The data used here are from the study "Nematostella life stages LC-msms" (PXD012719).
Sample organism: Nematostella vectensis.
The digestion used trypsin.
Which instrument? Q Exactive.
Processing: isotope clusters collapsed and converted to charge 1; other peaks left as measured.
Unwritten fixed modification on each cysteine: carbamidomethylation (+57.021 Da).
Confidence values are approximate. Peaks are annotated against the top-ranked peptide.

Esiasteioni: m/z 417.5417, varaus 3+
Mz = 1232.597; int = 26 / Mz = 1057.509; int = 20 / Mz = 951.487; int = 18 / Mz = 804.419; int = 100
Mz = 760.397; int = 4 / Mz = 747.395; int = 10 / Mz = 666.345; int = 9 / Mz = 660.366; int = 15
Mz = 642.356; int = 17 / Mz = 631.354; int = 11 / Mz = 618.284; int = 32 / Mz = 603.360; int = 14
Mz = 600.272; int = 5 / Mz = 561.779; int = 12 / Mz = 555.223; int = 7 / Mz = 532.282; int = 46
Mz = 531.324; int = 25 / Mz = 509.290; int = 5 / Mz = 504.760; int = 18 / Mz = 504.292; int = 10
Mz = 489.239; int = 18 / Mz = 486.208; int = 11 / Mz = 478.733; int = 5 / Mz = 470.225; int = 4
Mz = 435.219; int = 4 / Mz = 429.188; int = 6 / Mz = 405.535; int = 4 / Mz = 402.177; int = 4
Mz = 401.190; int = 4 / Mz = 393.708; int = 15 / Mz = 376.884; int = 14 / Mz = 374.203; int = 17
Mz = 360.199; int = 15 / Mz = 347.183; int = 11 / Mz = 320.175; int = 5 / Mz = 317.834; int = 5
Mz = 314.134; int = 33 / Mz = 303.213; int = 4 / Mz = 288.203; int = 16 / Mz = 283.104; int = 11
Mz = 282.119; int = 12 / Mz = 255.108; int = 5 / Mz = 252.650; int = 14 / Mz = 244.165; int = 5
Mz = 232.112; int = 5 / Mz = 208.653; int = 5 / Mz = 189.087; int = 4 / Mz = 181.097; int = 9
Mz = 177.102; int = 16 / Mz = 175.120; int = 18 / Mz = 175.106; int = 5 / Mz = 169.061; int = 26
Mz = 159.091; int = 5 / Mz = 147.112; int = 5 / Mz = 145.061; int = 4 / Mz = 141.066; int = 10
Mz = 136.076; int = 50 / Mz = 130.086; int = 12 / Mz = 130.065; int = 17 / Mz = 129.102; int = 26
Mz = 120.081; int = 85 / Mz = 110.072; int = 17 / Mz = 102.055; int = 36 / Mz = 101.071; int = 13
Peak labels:
y7: 804.419
immonium F: 120.081
immonium E: 102.055
b2-NH3: 169.061
y1-H2O: 129.102
y4: 531.324
y9^2+: 504.760
y8: 951.487
y5-H2O: 642.356
y6^2+: 374.203
y5: 660.366
y7-H2O^2+: 393.708
a1: 101.071
b4-H2O: 282.119
y1-NH3: 130.086
y11^2+: 561.779
b6-H2O: 486.208
b4-NH3: 283.104
y6: 747.395
b5-H2O: 429.188
y1: 147.112
y3^2+: 208.653
y2: 303.213
GS internal: 145.061
Best candidate: QGGGFGSEDIRK (prob. 99%)
Formula: C52H83N17O19
Backbone bonds with an ion: 10 of 11
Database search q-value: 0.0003